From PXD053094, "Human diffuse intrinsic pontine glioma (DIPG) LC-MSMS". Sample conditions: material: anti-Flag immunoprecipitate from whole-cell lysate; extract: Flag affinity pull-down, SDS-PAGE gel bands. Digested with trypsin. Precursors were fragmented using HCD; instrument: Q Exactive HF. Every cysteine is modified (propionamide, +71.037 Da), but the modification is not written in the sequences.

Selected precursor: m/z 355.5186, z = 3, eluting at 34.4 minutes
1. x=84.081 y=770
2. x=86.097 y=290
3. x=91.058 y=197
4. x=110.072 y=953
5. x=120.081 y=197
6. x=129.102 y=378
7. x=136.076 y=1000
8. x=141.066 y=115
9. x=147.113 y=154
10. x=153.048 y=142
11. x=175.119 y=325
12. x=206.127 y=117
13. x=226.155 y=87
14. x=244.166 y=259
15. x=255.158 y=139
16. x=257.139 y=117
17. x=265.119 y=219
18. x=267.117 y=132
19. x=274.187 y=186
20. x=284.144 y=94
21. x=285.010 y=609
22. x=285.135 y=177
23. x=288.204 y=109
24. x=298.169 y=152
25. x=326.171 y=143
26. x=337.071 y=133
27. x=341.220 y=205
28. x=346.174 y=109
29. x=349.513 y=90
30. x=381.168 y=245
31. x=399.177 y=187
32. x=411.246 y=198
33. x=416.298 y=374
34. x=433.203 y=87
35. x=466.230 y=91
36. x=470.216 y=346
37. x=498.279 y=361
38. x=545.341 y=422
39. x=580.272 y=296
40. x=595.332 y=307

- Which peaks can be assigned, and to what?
  * 110.072 = immonium H
* 120.081 = immonium F
* 175.119 = y1
* 206.127 = y3++
* 257.139 = a2
* 274.187 = y2
* 285.135 = b2
* 298.169 = y5++
* 349.513 = p-H2O+++
* 381.168 = b3-H2O
* 399.177 = b3
* 411.246 = y3
* 470.216 = b4
* 498.279 = y4
* 595.332 = y5

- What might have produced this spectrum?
  HFNAPSHVR
Probability correct: 0.99
Next best: none in contention

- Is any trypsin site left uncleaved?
  There are none.

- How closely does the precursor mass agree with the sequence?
  The theoretical m/z is 355.5177, which gives an error of +2.6 ppm.

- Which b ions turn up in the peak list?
  b2, b3 and b4.